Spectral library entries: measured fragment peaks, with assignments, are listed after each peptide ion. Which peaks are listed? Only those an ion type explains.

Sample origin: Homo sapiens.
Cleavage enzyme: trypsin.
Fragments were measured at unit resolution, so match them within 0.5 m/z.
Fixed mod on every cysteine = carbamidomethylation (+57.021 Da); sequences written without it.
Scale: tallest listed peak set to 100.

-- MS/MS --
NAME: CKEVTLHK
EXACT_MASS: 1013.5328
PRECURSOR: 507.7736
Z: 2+
ion 147.06: 2 y(1)+
ion 266.09: 5 y(2)-H2O+
ion 271.08: 8 b(2)-H2O+
ion 284.08: 2 y(2)+
ion 289.16: 4 b(2)+
ion 418.16: 5 b(3)+
ion 427.69: 4 y(7)++
ion 434.94: 11 b(7)++
ion 498.65: 100 p-H2O++
ion 579.43: 2 y(5)-H2O+
ion 597.34: 10 y(5)+
ion 598.33: 3 y(5)+ M+1
ion 708.41: 8 y(6)-H2O+
ion 709.50: 2 y(6)-H2O+ M+1
ion 713.37: 3 b(6)-H2O+
ion 726.40: 25 y(6)+
ion 727.43: 10 y(6)+ M+1
ion 731.36: 7 b(6)+
ion 850.51: 3 b(7)-H2O+
ion 851.49: 4 b(7)-NH3+
ion 852.53: 1 b(7)-NH3+ M+1
ion 868.36: 13 b(7)+
Confidence: 0.95
Could also be: KCEVTLHK - 0.05

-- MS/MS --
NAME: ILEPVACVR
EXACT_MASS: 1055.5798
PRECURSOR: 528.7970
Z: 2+
ion 175.18: 3 y(1)+
ion 199.13: 12 a(2)+
ion 209.16: 2 b(2)-H2O+
ion 227.14: 25 b(2)+
ion 274.26: 3 y(2)+
ion 328.20: 5 a(3)+
ion 356.21: 29 b(3)+
ion 357.34: 4 b(3)+ M+1
ion 406.71: 12 y(7)-H2O++
ion 415.75: 12 y(7)++
ion 434.11: 10 y(3)+
ion 472.52: 8 y(8)++
ion 520.06: 34 p-H2O++
ion 604.38: 3 y(5)+
ion 701.48: 100 y(6)+
ion 702.47: 36 y(6)+ M+1
ion 830.48: 35 y(7)+
ion 831.49: 11 y(7)+ M+1
Confidence: 0.99